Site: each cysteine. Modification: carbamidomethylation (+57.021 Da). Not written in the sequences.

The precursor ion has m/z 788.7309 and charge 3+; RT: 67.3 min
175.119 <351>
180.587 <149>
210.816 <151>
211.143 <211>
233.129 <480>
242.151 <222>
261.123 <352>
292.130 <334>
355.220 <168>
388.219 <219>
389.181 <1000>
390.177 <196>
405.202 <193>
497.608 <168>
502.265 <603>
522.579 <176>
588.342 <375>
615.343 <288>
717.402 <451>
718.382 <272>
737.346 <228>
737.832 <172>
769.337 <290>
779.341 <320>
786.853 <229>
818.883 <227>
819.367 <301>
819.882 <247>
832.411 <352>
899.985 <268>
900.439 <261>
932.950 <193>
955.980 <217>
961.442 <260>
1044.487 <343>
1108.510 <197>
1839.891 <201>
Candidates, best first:
1. IPYQLIVGDKEM[Oxidation]EDETVNVR: confident
Modifications: oxidation on M12; Elemental formula: C102H166N26O36S; Explained intensity: 46%; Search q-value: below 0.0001; Protein match: Threonine--tRNA ligase (thrS, Q04JD7); Residues: 597-616; Organism: Streptococcus pneumoniae; Residues the ladder does not order: I1-P2, Y3-Q4, G8-E11, T16-V19
Explained peaks:
- y1, 175.119
- b2, 211.143
- int PYQ, 389.181
- b4, 502.265
- y5, 588.342
- b5, 615.343
- y6, 717.402
- y13(2+), 769.337
- y14(2+), 818.883
- y7, 832.411
- y8, 961.442
- y9-CH4SO, 1044.487
- y9, 1108.510

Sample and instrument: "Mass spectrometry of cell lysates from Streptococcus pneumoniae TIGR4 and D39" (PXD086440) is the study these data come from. Species in the dataset: Streptococcus pneumoniae TIGR4 and Streptococcus pneumoniae D39. Conditions of this sample: strain: TIGR4; genotype: wild type; material: cell lysate; extract: size-exclusion fractions 4-5, >10 kDa, SDS-PAGE band. The proteins had been digested by trypsin. The spectra were recorded on Q Exactive HF.